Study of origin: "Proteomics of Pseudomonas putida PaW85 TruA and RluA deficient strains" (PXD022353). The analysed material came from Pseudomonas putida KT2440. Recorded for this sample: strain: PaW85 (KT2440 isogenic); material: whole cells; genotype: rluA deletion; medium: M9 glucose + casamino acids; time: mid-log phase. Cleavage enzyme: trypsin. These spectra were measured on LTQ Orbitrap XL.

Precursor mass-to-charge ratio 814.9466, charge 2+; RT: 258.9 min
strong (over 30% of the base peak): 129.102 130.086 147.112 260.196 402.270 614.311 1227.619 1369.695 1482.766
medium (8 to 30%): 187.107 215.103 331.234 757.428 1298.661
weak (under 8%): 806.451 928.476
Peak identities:
129.102 y1-18
130.086 y1-17
147.112 y1
187.107 a2
215.103 b2
260.196 y2
331.234 y3
402.270 y4
614.311 b11^2
757.428 y14^2
928.476 b8
1227.619 b11
1298.661 b12
1369.695 b13
1482.766 b14
First choice: DVESIIRDLADAALK (prob. 0.50) or DVESIIRDLADAAIK (prob. 0.50)
Precursor neutral mass: 1627.879 Da